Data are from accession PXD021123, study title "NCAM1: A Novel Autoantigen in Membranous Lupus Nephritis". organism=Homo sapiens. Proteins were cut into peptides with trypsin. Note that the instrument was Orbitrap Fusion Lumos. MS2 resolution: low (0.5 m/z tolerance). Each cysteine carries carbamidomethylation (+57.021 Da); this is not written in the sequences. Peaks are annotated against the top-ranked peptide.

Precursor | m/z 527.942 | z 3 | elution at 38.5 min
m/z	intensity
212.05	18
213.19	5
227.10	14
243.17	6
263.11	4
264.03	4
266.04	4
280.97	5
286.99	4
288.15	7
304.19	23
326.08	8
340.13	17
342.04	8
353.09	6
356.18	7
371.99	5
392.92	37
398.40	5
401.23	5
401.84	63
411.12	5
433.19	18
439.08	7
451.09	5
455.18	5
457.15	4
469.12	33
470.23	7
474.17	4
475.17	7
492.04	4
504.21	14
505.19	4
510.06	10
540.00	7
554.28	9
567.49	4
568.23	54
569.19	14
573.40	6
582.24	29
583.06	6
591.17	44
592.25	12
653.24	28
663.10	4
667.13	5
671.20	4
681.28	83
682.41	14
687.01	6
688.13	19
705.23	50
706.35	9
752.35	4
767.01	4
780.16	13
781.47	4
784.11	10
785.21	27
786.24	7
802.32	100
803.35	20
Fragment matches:
304.19,y2 +ER
433.19,y3 +E
504.21,y4 +A
591.17,y5 +S
705.23,y6 +N
802.32,y7 +P
401.84,y7++
326.08,b3 +VPQ(+0.98)
568.23,b5 +LE
681.28,b6 +I
688.13,y6-NH3
505.19,y4 isotope
569.19,b5 isotope
592.25,y5 isotope
682.41,b6 isotope
706.35,y6 isotope
803.35,y7 isotope
ID: VPQ(+0.98)LEIVPNSAEER [0.95]
Modifications: deamidation on Q3
Elemental formula: C68H112N18O25
Monoisotopic mass: 1580.8046 Da
Bond coverage: 9 of 13
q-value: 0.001
Protein's organism: Bos taurus
Residues the ladder does not order: V1-Q3, L4-E5, E13-R14